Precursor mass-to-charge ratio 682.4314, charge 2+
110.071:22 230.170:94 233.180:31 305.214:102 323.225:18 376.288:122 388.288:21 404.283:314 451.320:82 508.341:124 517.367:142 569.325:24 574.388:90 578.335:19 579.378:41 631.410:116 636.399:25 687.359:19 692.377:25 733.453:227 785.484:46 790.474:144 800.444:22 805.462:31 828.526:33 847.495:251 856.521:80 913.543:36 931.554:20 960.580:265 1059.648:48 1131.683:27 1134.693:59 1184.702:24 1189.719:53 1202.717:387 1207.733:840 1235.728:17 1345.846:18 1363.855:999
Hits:
1. [TMTpro]-VLGPNQK[TMTpro]: 99%
Mods: a TMTpro tag on the N-terminus and a TMTpro tag on K7
Calculated monoisotopic mass: 1362.8480 Da
Precursor mass error: +0.2 ppm
Species: Rattus norvegicus
Neutral mass: 1362.848 Da
Interpreted peaks:
110.071 22 unknown
230.170 94 unknown
233.180 31 unknown
305.214 102 intact tag
323.225 18 unknown
376.288 122 a1
388.288 21 unknown
404.283 314 b1
451.320 82 y1
508.341 124 unknown
517.367 142 b2
569.325 24 unknown
574.388 90 b3
578.335 19 unknown
579.378 41 y2
631.410 116 unknown
636.399 25 unknown
687.359 19 unknown
692.377 25 unknown
733.453 227 unknown
785.484 46 b5
790.474 144 y4
800.444 22 unknown
805.462 31 unknown
828.526 33 unknown
847.495 251 y5
856.521 80 unknown
913.543 36 b6
931.554 20 unknown
960.580 265 y6
1059.648 48 unknown
1131.683 27 unknown
1134.693 59 unknown
1184.702 24 unknown
1189.719 53 unknown
1202.717 387 unknown
1207.733 840 unknown
1235.728 17 unknown
1345.846 18 unknown
1363.855 999 precursor

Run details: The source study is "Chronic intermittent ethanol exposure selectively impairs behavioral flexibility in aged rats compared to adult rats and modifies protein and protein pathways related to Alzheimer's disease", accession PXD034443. The sample derives from Rattus norvegicus. Protease: trypsin. What were the spectra measured on? Q Exactive HF.